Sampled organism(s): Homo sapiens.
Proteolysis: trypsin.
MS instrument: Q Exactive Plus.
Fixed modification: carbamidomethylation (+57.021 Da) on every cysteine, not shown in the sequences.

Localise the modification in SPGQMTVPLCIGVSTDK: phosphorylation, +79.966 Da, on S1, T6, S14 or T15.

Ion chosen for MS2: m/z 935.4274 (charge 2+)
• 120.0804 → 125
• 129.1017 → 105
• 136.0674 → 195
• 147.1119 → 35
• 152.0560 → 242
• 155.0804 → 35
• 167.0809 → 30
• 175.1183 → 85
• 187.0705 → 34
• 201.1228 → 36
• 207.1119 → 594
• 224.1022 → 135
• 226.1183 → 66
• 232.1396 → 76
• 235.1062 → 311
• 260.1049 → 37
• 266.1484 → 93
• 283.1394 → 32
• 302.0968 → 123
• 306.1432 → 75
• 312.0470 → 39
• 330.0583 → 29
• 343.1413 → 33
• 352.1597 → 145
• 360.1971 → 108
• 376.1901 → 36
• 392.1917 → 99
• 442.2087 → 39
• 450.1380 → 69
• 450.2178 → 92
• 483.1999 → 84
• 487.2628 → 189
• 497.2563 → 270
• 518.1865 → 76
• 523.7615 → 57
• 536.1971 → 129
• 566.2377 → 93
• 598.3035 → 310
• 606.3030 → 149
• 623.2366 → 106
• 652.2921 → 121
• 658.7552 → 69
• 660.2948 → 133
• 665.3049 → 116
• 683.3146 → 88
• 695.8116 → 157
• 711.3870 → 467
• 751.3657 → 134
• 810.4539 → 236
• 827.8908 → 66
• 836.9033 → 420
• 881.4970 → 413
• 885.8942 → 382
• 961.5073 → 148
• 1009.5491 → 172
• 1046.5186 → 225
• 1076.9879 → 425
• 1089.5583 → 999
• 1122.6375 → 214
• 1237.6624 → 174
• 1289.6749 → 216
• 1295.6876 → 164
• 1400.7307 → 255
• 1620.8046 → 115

The residue carrying it is S1: S[Phospho]PGQMTVPLCIGVSTDK. The assignment to S1 agrees with b4+ at 450.1380 and y12+ at 1289.6749, while the assignment to T6 does not. The site that agrees with y6+ at 606.3030, y10+ at 1089.5583 and y12+ at 1289.6749 is S1 and not S14. Ion evidence (y6+ at 606.3030, y10+ at 1089.5583 and y12+ at 1289.6749) fits S1, not T15.

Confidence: high, 99%
Fragment assignments:
y1+ 147.1119
y4+ 450.2178
y6+ 606.3030
y10+ 1089.5583
y12+ 1289.6749
b4+ 450.1380
y1-H2O+ 129.1017
b2-H3PO4+ 167.0809
b3-H3PO4+ 224.1022
b4-H3PO4+ 352.1597
b5-H3PO4+ 483.1999
b7-H3PO4+ 683.3146